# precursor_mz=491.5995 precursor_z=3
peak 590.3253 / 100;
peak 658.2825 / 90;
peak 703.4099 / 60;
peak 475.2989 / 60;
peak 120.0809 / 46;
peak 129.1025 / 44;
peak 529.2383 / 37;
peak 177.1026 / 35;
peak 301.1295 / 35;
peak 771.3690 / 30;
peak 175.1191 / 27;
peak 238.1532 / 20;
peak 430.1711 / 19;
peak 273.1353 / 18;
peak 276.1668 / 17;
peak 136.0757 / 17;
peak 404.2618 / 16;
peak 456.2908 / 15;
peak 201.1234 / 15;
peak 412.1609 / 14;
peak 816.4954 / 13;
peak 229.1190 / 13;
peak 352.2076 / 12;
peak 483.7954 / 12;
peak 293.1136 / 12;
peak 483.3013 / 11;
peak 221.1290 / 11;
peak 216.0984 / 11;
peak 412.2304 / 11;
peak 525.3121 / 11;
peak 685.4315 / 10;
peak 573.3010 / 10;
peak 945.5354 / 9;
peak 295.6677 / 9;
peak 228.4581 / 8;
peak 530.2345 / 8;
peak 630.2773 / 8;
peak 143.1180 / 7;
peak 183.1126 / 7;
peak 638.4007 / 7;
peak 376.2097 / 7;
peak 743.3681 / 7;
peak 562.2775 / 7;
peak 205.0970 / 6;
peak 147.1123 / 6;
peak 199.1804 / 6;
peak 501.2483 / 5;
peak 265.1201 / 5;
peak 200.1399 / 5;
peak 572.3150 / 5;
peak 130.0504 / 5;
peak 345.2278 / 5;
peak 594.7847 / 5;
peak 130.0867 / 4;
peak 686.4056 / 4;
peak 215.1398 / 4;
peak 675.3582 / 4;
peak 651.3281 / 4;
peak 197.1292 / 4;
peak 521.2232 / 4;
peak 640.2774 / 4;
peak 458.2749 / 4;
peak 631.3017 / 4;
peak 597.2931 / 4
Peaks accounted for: y1 147.11, y3 412.23, y4 525.31, y5 638.40, b2 205.10, y1-H2O 129.10, y1-NH3 130.09, a2 177.10, immonium F 120.08
Interpretation: GFSQNSTLIIHQK (90%)
Chemical formula: C65H105N19O20 | Intensity explained: 16% | Cleavages seen: 5 of 12

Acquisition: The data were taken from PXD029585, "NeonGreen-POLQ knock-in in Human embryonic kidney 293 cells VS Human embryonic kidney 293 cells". The specimen is from Homo sapiens. Recorded for this sample: strain: HEK-293T; material: nuclear extract; extract: mNeonGreen-Trap immunoprecipitation. Digested with trypsin. Acquisition: HCD on Orbitrap Exploris 480.